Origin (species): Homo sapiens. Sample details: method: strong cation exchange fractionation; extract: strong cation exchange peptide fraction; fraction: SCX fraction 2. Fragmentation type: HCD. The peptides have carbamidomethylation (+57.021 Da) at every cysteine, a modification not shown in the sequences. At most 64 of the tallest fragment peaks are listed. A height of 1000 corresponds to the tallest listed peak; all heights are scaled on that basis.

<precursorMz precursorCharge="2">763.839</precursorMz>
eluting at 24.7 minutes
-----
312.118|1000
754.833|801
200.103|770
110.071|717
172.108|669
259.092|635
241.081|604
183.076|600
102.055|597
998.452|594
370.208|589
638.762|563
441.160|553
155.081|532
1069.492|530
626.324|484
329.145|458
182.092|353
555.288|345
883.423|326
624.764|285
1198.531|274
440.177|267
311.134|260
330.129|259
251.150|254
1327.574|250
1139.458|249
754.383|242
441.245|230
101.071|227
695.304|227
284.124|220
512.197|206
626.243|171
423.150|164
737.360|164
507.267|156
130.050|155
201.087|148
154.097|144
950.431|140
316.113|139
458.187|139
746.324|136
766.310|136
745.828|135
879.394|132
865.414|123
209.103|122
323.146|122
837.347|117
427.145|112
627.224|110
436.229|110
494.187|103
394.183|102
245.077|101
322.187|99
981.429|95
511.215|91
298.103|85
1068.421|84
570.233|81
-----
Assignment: QAEEADEQANAHLT 99%
Matched intensity: 85%; Bond coverage: 10 of 13; Taxon: Homo sapiens; Observed mass: 1525.663 Da
Fragment matches: 370.208 y3 +HLT | 441.245 y4 +A | 555.288 y5 +N | 626.324 y6 +A | 754.383 y7 +Q | 883.423 y8 +E | 998.452 y9 +D | 1069.492 y10 +A | 1198.531 y11 +E | 1327.574 y12 +E | 200.103 b2 +QA | 329.145 b3 +E | 458.187 b4 +E | 102.055 y1-H2O | 737.360 y7-NH3 | 865.414 y8-H2O | 981.429 y9-NH3 | 182.092 b2-H2O | 183.076 b2-NH3 | 311.134 b3-H2O | 312.118 b3-NH3 | 440.177 b4-H2O | 441.160 b4-NH3 | 511.215 b5-H2O | 512.197 b5-NH3 | 626.243 b6-H2O | 627.224 b6-NH3 | 1068.421 b10-H2O | 1139.458 b11-H2O | 638.762 b12-H2O²⁺ | 695.304 b13-H2O²⁺ | 101.071 a1 | 172.108 a2 | 754.833 prec-H2O²⁺ | 201.087 internal AE | 209.103 internal AH | 241.081 internal EE-H2O | 245.077 internal DE | 251.150 internal HL | 259.092 internal EE | 298.103 internal EAD-H2O | 316.113 internal EAD | 322.187 internal AHL | 323.146 internal NAH | 330.129 internal AEE | 394.183 internal ANAH | 436.229 internal NAHL | 110.071 Imm-H